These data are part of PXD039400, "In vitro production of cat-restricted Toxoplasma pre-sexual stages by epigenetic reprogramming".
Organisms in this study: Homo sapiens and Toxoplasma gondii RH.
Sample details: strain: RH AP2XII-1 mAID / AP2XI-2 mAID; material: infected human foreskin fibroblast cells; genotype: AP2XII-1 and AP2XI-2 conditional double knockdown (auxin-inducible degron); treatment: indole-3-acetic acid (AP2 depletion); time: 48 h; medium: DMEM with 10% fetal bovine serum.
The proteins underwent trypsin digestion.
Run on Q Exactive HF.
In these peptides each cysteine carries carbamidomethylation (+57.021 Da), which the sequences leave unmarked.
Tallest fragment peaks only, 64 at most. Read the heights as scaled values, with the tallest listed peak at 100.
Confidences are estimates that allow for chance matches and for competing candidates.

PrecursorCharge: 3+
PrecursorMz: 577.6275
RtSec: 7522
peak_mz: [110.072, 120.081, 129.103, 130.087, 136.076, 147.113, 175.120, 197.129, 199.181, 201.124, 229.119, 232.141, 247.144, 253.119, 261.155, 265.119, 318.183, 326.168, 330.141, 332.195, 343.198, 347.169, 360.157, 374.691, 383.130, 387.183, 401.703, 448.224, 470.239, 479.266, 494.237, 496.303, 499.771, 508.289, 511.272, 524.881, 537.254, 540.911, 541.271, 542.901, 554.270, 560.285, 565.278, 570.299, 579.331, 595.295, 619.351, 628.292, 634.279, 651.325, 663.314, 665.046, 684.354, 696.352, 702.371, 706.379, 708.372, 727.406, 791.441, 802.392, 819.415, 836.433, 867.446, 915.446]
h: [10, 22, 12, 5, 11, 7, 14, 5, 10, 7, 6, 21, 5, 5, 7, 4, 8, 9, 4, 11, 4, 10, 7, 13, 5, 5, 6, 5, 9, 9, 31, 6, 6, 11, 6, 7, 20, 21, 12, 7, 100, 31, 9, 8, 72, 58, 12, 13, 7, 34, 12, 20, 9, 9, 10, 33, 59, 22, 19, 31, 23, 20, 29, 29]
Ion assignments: immonium F at 120.081 | y1 at 175.120 | y2 at 232.141 | b6²⁺ at 326.168 | y3-NH3 at 330.141 | int(QIT) at 343.198 | y3 at 347.169 | b7²⁺ at 374.691 | b8²⁺ at 448.224 | int(PPFQ) at 470.239 | y4 at 494.237 | b5 at 554.270 | b10-NH3²⁺ at 560.285 | b6 at 651.325 | y6 at 708.372 | y7 at 836.433
Rank 1: QRPGDPPFQITFN[Deamidated]GR
ID confidence: 99%
Mods: deamidation on N13 | Precursor mass error: +4.1 ppm | Intensity explained: 37% | Protein match: Prolyl endopeptidase FAP (FAP, Q12884)